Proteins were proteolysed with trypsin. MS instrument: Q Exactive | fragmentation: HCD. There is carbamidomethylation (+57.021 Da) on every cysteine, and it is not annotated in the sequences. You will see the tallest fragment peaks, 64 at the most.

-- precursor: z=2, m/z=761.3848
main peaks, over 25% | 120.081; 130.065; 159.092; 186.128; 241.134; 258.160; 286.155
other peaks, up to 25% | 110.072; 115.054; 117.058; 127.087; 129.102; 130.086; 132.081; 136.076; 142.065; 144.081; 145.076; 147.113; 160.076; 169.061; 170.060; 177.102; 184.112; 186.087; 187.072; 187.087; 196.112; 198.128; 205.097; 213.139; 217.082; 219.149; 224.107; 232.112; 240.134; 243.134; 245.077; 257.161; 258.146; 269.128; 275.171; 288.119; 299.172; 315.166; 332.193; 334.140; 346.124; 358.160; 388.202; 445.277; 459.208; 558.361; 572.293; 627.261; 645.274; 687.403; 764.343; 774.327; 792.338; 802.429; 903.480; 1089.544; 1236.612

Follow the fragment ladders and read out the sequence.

Neutral precursor mass: 1520.755 Da, from m/z 761.3848 at charge 2+.

The y ions, taken from the C-terminus, build up from water plus a proton (19.018):
y1 147.113: +128.095 = K
y2 275.171: +128.058 = Q
y3 332.193: +57.022 = G
y4 445.277: +113.084 = L/I
y5 558.361: +113.084 = L/I
y6 687.403: +129.042 = E
y7 802.429: +115.026 = D
y8 903.480: +101.051 = T
y 1089.544: +186.064 = a gap (could be W, or A + D, or E + G, in either order)
y 1236.612: +147.068 = F
From the last y ion to the whole peptide (MH+): 285.15 = a gap (could be E + R, or V + W, in either order)

Putting the steps together: [gap 285.15]F[gap 186.064]TDELLGQK. This is not a full sequence. L = Leu or Ile.

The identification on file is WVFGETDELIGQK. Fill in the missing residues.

285.15 Da is WV, whose residues add up to 285.148.
186.064 Da is GE, whose residues add up to 186.064.
Total: 1520.751 Da calculated, 1520.755 Da from the precursor.

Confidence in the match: confident
Interpreted peaks:
147.113 y1
275.171 y2
332.193 y3
445.277 y4
558.361 y5
687.403 y6
802.429 y7
903.480 y8
1089.544 y10
1236.612 y11
286.155 b2
129.102 y1-H2O
130.086 y1-NH3
257.161 y2-H2O
258.146 y2-NH3
315.166 y3-NH3
258.160 a2
169.061 int GE-H2O
177.102 int FG-CO
186.087 int GQ
187.072 int GE
205.097 int FG
217.082 int TD
243.134 int EL
245.077 int DE
288.119 int GET
299.172 int IGQ
334.140 int FGE
346.124 int ETD
358.160 int DEL
459.208 int TDEL
120.081 Imm-F
159.092 Imm-W